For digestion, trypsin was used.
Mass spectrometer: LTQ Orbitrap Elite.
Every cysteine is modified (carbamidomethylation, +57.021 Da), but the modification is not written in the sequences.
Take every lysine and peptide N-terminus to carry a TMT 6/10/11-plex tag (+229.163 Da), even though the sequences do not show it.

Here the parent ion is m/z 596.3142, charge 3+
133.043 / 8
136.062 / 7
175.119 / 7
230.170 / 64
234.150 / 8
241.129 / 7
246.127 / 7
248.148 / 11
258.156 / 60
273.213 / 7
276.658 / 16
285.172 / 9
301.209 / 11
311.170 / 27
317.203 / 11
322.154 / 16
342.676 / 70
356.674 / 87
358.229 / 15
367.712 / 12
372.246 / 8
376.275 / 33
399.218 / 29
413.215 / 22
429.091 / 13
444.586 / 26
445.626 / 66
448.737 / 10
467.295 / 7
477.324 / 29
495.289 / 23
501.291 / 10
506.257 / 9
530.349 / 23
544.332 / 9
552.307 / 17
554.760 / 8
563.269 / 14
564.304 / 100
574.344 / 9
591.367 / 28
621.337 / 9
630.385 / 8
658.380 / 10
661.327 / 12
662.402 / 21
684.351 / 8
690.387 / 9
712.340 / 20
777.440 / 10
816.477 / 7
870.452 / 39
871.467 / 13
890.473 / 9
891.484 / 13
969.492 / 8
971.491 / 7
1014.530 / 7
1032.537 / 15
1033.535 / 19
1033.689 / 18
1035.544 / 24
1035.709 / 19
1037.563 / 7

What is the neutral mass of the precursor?
With 1.00728 as the proton mass, (m/z − 1.00728) × 3 = 1785.921 Da.

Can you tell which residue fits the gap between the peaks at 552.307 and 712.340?
The gap equals 160.033 and corresponds to cysteine (C) with carbamidomethylation, which has a residue mass of 160.031.

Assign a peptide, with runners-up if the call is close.
QHGCLANDANTK
Estimated probability: 99%
Other contenders: none

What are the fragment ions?
imm C(cam) 133.043 | tag ion 230.170 | b2++ 248.148 | b3++ 276.658 | b4++ 356.674 | b1 358.229 | y1 376.275 | b5++ 413.215 | b6++ 448.737 | a2 467.295 | y2 477.324 | b2 495.289 | b3 552.307 | b8-NH3++ 554.760 | b8++ 563.269 | y3-NH3 574.344 | y3 591.367 | y4 662.402 | b4 712.340

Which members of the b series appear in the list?
b1, b2, b3, b4, b5, b6 and b8.

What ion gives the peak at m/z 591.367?
mz=591.367; ion=y3; description=the last 3 residues (NTK), charge 1+